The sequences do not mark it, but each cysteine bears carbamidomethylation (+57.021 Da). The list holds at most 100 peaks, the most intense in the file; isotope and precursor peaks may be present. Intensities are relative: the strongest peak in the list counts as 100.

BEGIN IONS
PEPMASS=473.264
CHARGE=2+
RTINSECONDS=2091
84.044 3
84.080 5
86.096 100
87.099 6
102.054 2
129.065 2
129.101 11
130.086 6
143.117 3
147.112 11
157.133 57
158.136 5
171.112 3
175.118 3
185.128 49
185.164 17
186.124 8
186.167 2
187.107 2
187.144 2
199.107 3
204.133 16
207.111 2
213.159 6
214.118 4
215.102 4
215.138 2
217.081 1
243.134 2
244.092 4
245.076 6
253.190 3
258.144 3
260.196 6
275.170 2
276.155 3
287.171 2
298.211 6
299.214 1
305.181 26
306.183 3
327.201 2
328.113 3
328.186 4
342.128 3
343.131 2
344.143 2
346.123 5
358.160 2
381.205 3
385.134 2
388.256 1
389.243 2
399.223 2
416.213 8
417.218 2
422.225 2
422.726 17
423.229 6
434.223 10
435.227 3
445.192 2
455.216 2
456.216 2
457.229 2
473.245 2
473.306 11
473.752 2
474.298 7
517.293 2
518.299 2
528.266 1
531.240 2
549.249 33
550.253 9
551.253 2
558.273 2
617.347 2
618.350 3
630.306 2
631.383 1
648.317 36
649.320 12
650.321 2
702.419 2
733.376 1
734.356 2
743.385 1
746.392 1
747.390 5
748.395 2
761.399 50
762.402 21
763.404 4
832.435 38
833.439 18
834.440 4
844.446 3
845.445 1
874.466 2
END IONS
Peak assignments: [(147.112, "y1"), (204.133, "y2"), (305.181, "y3"), (434.223, "y4"), (549.249, "y5"), (648.317, "y6"), (761.399, "y7"), (381.205, "y7²⁺"), (832.435, "y8"), (185.128, "b2"), (298.211, "b3"), (129.101, "y1-H2O"), (130.086, "y1-NH3"), (186.124, "y2-H2O"), (187.107, "y2-NH3"), (287.171, "y3-H2O"), (416.213, "y4-H2O"), (531.240, "y5-H2O"), (630.306, "y6-H2O"), (743.385, "y7-H2O"), (157.133, "a2"), (185.164, "internal LV-CO"), (213.159, "internal LV"), (215.102, "internal VD"), (217.081, "internal DE-CO"), (245.076, "internal DE"), (328.113, "internal DET-H2O"), (328.186, "internal LVD"), (344.143, "internal VDE"), (346.123, "internal DET"), (399.223, "internal ALVD"), (445.192, "internal VDET"), (457.229, "internal LVDE"), (84.044, "immonium E-H2O"), (84.080, "immonium K-NH3"), (86.096, "immonium L/I"), (102.054, "immonium E"), (87.099, "immonium L/I isotope"), (158.136, "a2 isotope"), (186.167, "internal LV-CO isotope"), (299.214, "b3 isotope"), (306.183, "y3 isotope"), (417.218, "y4-H2O isotope"), (435.227, "y4 isotope"), (550.253, "y5 isotope"), (551.253, "y5 2nd isotope"), (649.320, "y6 isotope"), (650.321, "y6 2nd isotope"), (762.402, "y7 isotope"), (763.404, "y7 2nd isotope"), (833.439, "y8 isotope"), (834.440, "y8 2nd isotope")]
Match: IALVDETGK [near certain, 99%]
Mods: none
Formula: C41H72N10O15
Share of listed intensity explained: 82%
Cleavages seen: 8 of 8
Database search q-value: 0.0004
From protein: RNA binding S1 (MMP1127, Q6LY64)
Order not shown by the fragments: none

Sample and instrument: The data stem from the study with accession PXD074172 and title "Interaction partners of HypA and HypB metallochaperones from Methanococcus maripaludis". Sample source (organism): Methanococcus maripaludis. Sample conditions: material: Strep-Tactin affinity-purified protein complexes. Peptides were generated by digestion with trypsin. Mass spectrometer: Orbitrap Fusion Lumos.